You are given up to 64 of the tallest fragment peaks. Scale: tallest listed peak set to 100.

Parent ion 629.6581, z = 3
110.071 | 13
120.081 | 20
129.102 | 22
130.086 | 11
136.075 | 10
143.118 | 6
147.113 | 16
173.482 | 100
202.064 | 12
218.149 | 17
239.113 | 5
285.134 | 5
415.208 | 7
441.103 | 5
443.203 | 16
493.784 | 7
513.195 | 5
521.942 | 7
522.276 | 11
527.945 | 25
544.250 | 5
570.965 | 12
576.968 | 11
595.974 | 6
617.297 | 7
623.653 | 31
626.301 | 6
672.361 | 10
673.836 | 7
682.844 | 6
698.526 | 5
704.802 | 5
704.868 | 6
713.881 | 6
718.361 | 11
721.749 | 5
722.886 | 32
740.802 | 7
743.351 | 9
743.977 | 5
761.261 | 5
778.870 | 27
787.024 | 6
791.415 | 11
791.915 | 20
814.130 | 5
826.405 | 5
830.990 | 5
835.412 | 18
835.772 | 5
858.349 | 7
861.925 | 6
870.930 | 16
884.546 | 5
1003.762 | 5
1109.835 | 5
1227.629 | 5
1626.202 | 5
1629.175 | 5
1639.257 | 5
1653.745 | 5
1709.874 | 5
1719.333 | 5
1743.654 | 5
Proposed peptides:
1. TGFHTVEEALRDEALAK (0.99)
Modifications: none
Monoisotopic mass: 1885.9534 Da
Precursor mass error: -0.5 ppm
Protein: Aminoglycoside phosphotransferase domain-containing protein (CHLRE_07g334350v5, A0A2K3DK39)
Residues: 41-57
Species: Chlamydomonas reinhardtii
Measured neutral mass: 1885.952 Da
Residues the ladder does not order: V6-E8, A9-E13
Peak labels: 147.113 -> y1 | 218.149 -> y2 | 493.784 -> y9++ | 672.361 -> y12++ | 722.886 -> y13++ | 791.415 -> y14++ | 527.945 -> y14+++ | 576.968 -> y15+++ | 595.974 -> y16+++ | 443.203 -> b4 | 544.250 -> b5 | 743.351 -> b13++ | 778.870 -> b14++ | 835.412 -> b15++ | 870.930 -> b16++ | 129.102 -> y1-H2O | 130.086 -> y1-NH3 | 1227.629 -> y11-NH3 | 713.881 -> y13-H2O++ | 826.405 -> b15-H2O++ | 861.925 -> b16-H2O++ | 415.208 -> a4 | 623.653 -> prec-H2O+++ | 239.113 -> internal-HT | 285.134 -> internal-FH | 110.071 -> immonium H | 120.081 -> immonium F | 791.915 -> y14++ isotope

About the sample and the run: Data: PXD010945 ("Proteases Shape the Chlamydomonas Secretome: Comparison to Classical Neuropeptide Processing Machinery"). The analysed material came from Chlamydomonas reinhardtii. Soluble secretome of mating Chlamydomonas reinhardtii gametes (plus and minus mixed) was analysed to find proteases and cleaved extracellular matrix proteins such as pherophorins. Proteins were fractionated by SDS-PAGE gel slices and identified by LC-MS/MS. Runs are replicate secretome preparations without a comparison between conditions. Sample details: material: soluble secretome of mating gametes; extract: SDS-PAGE gel slice, tryptic digest. Protease used: trypsin. MS2 spectra: HCD, acquired on Orbitrap Fusion.